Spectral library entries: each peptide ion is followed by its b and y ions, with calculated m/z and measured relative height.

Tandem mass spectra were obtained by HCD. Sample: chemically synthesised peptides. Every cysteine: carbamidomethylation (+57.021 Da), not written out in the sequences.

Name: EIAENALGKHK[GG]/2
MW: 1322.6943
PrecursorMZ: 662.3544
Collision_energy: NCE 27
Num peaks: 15
243.134 500 b2
261.156 390 y1
398.215 310 y2
443.214 160 b4
505.773 150 y8++
526.310 160 y3
532.280 100 b10++
541.291 999 y9++
583.331 709 y4
628.294 170 b6
696.415 509 y5
767.452 460 y6
881.495 699 y7
1010.538 310 y8
1081.575 829 y9

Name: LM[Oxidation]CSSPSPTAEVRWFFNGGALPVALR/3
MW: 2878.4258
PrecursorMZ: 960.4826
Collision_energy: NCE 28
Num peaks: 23
175.119 38 y1
261.127 266 b2
421.157 126 b3
508.189 38 b4
555.361 63 y5
595.221 38 b5
668.445 13 y6
796.504 13 y8
802.446 51 y14++
851.981 114 y15++
853.525 51 y9
916.502 38 y16++
952.021 63 y17++
967.568 38 y10
1002.544 13 y18++
1051.071 253 y19++
1094.587 76 y20++
1114.637 51 y11
1143.113 999 y21++
1186.629 291 y22++
1230.145 215 y23++
1310.161 430 y24++
1447.784 13 y13

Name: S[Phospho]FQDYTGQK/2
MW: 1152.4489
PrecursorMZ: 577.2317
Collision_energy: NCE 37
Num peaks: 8
147.113 500 y1
275.171 120 y2
332.193 709 y3
433.241 659 y4
596.304 589 y5
711.331 999 y6
839.389 430 y7
986.458 80 y8

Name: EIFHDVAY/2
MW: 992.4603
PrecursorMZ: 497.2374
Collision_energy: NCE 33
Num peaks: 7
182.081 999 y1
243.134 20 b2
253.118 100 y2
527.261 30 b4
642.288 260 b5
741.357 150 b6
812.394 80 b7

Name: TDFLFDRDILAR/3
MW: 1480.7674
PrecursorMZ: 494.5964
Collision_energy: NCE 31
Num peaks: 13
175.119 80 y1
217.082 250 b2
246.156 20 y2
359.240 30 y3
364.150 60 b3
372.230 150 y6++
429.743 60 y7++
472.324 70 y4
503.277 500 y8++
559.819 480 y9++
587.351 20 y5
633.354 999 y10++
690.867 290 y11++

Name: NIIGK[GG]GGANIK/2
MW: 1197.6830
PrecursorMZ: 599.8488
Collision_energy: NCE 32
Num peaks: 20
147.113 60 y1
228.134 629 b2
260.197 30 y2
341.218 140 b3
374.240 30 y3
398.240 20 b4
401.233 60 y7++
429.743 80 y8++
445.277 20 y4
486.285 370 y9++
502.298 50 y5
542.827 90 y10++
559.320 330 y6
640.378 30 b5
801.458 130 y7
825.458 70 b8
858.479 999 y8
939.501 10 b9
971.563 929 y9
1052.585 20 b10

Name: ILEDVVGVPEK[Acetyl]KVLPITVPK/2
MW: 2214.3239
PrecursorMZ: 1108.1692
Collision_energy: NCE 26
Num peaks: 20
227.175 30 b2
244.166 340 y2
444.282 30 y4
471.245 30 b4
570.313 160 b5
654.419 200 y6
669.382 90 b6
695.937 90 y12++
726.403 210 b7
767.503 40 y7
773.982 110 y14++
823.516 40 y15++
825.472 300 b8
995.085 40 y18++
1390.867 999 y12
1448.836 50 b13
1546.957 240 y14
1561.920 90 b14
1646.025 100 y15
1972.173 40 b18

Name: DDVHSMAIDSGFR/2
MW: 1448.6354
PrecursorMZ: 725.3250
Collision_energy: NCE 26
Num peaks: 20
175.119 90 y1
231.061 50 b2
330.130 20 b3
379.209 20 y3
466.241 430 y4
467.188 440 b4
554.221 230 b5
560.764 949 y10++
581.268 170 y5
610.298 589 y11++
667.812 130 y12++
685.261 90 b6
694.352 190 y6
756.298 150 b7
765.389 370 y7
869.382 100 b8
896.429 390 y8
983.461 999 y9
1120.520 180 y10
1275.531 20 b12

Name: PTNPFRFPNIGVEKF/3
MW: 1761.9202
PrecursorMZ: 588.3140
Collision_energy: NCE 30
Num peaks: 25
166.086 460 y1
199.108 509 b2
294.181 410 y2
313.151 300 b3
423.224 150 y3
430.724 40 b7++
452.250 30 y8++
522.292 90 y4
536.272 130 b9++
579.314 360 y5
592.814 40 b10++
603.835 40 y10++
621.325 200 b11++
670.859 90 b12++
677.369 60 y11++
692.398 50 y6
713.373 40 b6
725.896 999 y12++
735.380 80 b13++
782.917 709 y13++
833.441 729 y14++
860.441 40 b7
903.493 50 y8
1071.537 60 b9
1241.643 40 b11

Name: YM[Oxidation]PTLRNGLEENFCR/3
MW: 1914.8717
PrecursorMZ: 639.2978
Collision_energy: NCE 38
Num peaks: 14
175.119 200 y1
311.106 60 b2
335.150 40 y2
482.218 50 y3
596.261 100 y4
647.802 20 y10++
704.344 70 y11++
725.304 100 y5
754.867 80 y12++
803.394 999 y13++
854.346 60 y6
967.430 20 y7
1024.452 70 y8
1138.495 80 y9

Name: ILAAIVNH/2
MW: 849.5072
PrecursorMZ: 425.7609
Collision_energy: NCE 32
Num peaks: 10
156.077 619 y1
227.175 569 b2
270.120 999 y2
298.213 130 b3
369.188 490 y3
369.250 90 b4
482.272 220 y4
553.309 300 y5
624.346 659 y6
737.430 150 y7

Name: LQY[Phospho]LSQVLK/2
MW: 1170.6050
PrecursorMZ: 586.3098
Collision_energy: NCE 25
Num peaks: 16
147.113 110 y1
242.150 430 b2
260.197 130 y2
359.265 60 y3
485.180 200 b3
487.324 30 y4
529.768 400 y8++
574.356 160 y5
598.264 60 b4
685.296 20 b5
687.440 200 y6
813.354 50 b6
912.423 80 b7
930.470 999 y7
1025.507 30 b8
1058.528 60 y8